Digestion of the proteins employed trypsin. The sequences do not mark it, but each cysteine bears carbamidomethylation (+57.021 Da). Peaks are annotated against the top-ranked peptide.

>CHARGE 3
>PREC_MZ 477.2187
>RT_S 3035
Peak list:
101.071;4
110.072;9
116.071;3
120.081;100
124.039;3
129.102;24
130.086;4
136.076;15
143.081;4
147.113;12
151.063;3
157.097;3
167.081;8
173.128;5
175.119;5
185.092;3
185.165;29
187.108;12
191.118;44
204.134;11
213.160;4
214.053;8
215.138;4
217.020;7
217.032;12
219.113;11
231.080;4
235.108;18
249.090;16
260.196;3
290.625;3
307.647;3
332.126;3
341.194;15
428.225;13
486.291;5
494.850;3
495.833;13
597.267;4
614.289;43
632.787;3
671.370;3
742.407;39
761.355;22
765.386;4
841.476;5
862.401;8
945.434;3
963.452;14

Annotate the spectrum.
147.113: y1
204.134: y2
341.194: y3
428.225: y4
614.289: y6
307.647: y6++
761.355: y7
862.401: y8
963.452: y9
219.113: b2
129.102: y1-H2O
130.086: y1-NH3
187.108: y2-NH3
597.267: y6-NH3
945.434: y9-H2O
191.118: a2
231.080: internal-TM[Oxidation]-H2O
249.090: internal-TM[Oxidation]
110.072: H immonium
120.081: F immonium

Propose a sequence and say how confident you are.
AFTM[Oxidation]TTFGESHGK
Est. probability: 99%